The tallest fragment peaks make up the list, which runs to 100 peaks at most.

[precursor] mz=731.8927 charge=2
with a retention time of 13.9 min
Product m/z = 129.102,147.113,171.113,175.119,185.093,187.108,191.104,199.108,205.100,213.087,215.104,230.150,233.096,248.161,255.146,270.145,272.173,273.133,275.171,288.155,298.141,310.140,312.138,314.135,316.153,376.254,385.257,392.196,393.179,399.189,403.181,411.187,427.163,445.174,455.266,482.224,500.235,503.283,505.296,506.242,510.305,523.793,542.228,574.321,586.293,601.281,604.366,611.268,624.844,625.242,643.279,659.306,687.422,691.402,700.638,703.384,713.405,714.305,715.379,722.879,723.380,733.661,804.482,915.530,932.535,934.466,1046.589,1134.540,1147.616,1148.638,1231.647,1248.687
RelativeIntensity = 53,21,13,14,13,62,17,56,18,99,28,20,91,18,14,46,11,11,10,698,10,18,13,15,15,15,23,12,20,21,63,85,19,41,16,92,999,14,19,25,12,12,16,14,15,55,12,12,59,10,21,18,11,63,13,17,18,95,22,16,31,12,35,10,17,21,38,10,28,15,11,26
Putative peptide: DVTTNQISVEKTK (0.99)
Formula: C61H107N17O24 | Theoretical neutral mass: 1461.7675 Da | Mass error: +2.3 ppm | Backbone bonds with an ion: 11 of 12 | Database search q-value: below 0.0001 | Source protein: Branched-chain-amino-acid aminotransferase (Celly_0337, F0RHR3) | Position in protein: 2-14 | Species: Cellulophaga lytica
Peak annotations: 129.102 [y1-H2O]; 147.113 [y1]; 187.108 [a2]; 215.104 [b2]; 230.150 [y2-H2O]; 248.161 [y2]; 288.155 [a3]; 298.141 [b3-H2O]; 316.153 [b3]; 376.254 [y3]; 399.189 [b4-H2O]; 505.296 [y4]; 523.793 [y9^2]; 574.321 [y10^2]; 604.366 [y5]; 624.844 [y11^2]; 659.306 [b6]; 691.402 [y6]; 722.879 [p-H2O^2]; 723.380 [p-NH3^2]; 804.482 [y7]; 915.530 [y8-NH3]; 932.535 [y8]; 1046.589 [y9]; 1147.616 [y10]; 1231.647 [y11-NH3]; 1248.687 [y11]

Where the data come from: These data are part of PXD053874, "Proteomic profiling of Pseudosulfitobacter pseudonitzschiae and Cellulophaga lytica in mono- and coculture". The study's record names Cellulophaga lytica and Pseudosulfitobacter pseudonitzschiae. Proteolysis: trypsin. The instrument in this experiment was Orbitrap Exploris 480; ions were fragmented by HCD.